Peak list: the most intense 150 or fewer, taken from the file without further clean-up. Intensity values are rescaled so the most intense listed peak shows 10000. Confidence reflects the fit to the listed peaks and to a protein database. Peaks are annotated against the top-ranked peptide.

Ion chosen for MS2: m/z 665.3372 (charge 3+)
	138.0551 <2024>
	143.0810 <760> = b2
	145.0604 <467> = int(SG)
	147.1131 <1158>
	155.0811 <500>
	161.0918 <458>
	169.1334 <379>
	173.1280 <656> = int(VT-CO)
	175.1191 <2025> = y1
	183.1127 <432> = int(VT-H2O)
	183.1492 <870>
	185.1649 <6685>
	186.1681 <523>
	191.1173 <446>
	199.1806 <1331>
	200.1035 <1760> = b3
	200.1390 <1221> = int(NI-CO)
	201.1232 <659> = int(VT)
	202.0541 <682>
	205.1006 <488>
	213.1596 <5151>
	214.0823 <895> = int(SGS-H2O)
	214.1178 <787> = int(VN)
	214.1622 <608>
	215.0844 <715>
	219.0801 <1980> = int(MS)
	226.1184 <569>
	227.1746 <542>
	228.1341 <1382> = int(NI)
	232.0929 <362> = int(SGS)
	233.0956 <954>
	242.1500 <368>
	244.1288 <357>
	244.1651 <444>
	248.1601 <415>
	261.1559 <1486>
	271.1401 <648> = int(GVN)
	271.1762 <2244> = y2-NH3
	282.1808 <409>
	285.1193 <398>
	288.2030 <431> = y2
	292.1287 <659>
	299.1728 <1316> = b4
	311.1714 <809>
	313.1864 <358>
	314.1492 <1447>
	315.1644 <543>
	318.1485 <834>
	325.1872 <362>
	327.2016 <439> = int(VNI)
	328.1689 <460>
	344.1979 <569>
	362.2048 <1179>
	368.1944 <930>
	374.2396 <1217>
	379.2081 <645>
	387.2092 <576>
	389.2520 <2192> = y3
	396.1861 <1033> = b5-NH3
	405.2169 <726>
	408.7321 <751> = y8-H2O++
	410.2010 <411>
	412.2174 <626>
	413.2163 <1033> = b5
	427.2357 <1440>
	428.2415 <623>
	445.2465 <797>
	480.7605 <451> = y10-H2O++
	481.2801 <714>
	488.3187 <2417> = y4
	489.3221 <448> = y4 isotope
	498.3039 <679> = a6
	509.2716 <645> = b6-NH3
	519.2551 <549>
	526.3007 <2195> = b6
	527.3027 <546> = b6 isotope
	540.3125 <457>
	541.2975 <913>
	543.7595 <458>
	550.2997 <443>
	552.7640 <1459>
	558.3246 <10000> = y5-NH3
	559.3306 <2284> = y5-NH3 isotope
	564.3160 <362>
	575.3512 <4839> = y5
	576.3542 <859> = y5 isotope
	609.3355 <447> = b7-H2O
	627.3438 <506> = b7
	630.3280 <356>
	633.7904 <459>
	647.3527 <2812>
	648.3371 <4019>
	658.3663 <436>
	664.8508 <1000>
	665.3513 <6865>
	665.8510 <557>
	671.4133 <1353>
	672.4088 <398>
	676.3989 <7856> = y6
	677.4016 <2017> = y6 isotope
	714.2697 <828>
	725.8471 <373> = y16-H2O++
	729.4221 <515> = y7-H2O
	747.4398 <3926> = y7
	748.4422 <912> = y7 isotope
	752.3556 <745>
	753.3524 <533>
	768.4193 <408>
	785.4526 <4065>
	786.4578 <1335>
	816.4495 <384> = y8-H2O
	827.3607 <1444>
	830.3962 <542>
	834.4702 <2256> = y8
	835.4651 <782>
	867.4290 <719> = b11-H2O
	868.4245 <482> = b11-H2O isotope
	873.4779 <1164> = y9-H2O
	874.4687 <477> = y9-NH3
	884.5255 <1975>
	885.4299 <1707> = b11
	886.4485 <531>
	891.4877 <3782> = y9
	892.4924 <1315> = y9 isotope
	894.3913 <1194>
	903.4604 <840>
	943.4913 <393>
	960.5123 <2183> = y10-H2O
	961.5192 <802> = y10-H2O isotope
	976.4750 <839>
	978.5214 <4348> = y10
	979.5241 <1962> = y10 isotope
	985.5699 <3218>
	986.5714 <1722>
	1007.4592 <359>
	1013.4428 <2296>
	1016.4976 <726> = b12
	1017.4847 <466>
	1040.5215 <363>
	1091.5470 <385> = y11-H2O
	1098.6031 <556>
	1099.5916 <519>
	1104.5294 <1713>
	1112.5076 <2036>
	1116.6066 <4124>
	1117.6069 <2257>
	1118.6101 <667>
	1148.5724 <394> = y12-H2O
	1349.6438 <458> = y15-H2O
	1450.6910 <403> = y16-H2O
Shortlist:
1) AAGVNITSGGGMSGSATSVTIR [secure]
Mods: none
Theoretical neutral mass: 1992.9899 Da
Error: -0.0 ppm
Share of listed intensity explained: 46%
Bond coverage: 17 of 21
Precursor neutral mass: 1992.990 Da
Residues whose order the peaks leave open: S8-G11

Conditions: Taxon: Maribacter sp. MAR_2009_72. Sample conditions: strain: MAR_2009_72 (DSM 29384); material: cells; medium: HaHa_100V with 0.3 g/L casamino acids; treatment: galactose; dose: 2 g/L; time: harvest at OD600 0.25. Cleavage enzyme: trypsin. These are HCD spectra acquired on Q Exactive HF.